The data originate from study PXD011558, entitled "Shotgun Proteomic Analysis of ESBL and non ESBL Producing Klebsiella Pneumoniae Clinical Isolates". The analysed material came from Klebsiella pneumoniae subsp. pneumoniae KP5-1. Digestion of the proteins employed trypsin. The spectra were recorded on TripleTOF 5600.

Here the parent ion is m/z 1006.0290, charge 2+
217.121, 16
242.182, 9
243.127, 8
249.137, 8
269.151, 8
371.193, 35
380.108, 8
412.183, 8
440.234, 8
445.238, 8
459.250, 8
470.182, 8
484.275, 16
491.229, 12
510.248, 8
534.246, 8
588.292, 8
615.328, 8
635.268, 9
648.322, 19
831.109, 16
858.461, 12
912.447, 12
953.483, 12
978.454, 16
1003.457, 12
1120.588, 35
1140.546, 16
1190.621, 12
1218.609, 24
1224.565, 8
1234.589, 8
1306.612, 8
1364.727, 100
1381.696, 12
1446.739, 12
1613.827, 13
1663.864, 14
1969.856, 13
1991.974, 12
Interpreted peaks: 242.182 -> y2-H2O | 243.127 -> b2 | 371.193 -> b3 | 484.275 -> b4 | 510.248 -> internal FPHQ | 534.246 -> internal EQLY | 1120.588 -> y10 | 1306.612 -> b11-H2O | 1364.727 -> y12
Candidate sequences:
1. IEQLYPFPHQAVQEALK 90%
PTMs: none
Elemental formula: C94H143N23O26
Mass error: -7.0 ppm
Bond coverage: 5 of 16
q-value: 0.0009
Stretches of unproven order: I1-E2, P6-F7, P8-K17